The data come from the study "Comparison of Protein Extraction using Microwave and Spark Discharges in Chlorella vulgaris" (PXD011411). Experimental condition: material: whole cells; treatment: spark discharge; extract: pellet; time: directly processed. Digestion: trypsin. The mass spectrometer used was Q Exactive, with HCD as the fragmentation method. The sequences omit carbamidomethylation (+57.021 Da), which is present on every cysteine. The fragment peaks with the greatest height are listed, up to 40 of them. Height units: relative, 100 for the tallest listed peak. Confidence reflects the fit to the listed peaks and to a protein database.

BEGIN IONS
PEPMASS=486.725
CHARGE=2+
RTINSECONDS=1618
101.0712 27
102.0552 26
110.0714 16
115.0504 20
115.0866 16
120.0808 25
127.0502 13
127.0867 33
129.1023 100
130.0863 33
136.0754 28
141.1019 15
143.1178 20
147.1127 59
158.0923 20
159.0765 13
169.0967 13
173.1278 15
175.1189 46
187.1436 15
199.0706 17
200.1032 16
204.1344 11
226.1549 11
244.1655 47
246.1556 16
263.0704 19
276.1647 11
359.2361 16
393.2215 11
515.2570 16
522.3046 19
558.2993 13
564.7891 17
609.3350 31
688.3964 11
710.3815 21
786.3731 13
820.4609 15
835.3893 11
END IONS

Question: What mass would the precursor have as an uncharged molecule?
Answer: Result 971.435 Da; calc: (m/z − 1.00728) × 2.

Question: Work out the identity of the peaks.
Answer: 175.1189 -> y1 | 246.1556 -> y2 | 359.2361 -> y3 | 522.3046 -> y4 | 609.3350 -> y5 | 710.3815 -> y6 | 263.0704 -> b2 | 158.0923 -> y1-NH3 | 199.0706 -> b2-CH4SO | 136.0754 -> imm(Y)

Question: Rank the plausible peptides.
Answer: M[Oxidation]DTSYIAR (99%)

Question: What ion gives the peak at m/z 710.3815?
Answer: The signal at m/z 710.3815 corresponds to y6, namely the last 6 residues (TSYIAR), charge 1+.

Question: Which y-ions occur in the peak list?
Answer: y1, y2, y3, y4, y5 and y6.

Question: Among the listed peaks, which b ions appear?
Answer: b2.